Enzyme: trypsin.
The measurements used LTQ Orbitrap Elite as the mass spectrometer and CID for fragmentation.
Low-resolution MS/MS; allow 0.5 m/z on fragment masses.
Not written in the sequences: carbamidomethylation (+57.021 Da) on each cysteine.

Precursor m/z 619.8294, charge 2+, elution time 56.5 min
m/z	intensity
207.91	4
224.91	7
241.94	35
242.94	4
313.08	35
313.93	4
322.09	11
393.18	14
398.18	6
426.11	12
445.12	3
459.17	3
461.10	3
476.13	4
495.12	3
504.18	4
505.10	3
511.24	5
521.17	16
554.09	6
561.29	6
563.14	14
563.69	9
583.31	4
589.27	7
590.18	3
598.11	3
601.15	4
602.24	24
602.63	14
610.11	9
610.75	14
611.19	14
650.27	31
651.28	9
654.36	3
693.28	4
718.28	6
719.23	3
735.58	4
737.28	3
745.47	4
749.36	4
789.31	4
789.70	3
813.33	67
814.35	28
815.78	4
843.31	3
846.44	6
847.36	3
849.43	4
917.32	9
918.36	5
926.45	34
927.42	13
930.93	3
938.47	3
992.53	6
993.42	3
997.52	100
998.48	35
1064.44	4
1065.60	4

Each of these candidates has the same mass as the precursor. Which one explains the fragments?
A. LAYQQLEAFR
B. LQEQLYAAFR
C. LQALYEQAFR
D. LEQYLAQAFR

Candidate C. The counts of b and y ions that match are 7 for A, 9 for B, 16 for C and 9 for D.

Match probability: 99%
Peak annotations: 322.09 = y2+; 393.18 = y3+; 521.17 = y4+; 650.27 = y5+; 813.33 = y6+; 926.45 = y7+; 997.52 = y8+; 563.14 = y9++; 241.94 = b2+; 313.08 = b3+; 426.11 = b4+; 589.27 = b5+; 718.28 = b6+; 846.44 = b7+; 917.32 = b8+; 1064.44 = b9+; 504.18 = y4-NH3+; 398.18 = a4+; 561.29 = a5+; 610.75 = precursor-H2O++; 590.18 = b5+ isotope; 651.28 = y5+ isotope; 719.23 = b6+ isotope; 814.35 = y6+ isotope; 847.36 = b7+ isotope; 918.36 = b8+ isotope; 927.42 = y7+ isotope; 998.48 = y8+ isotope; 1065.60 = b9+ isotope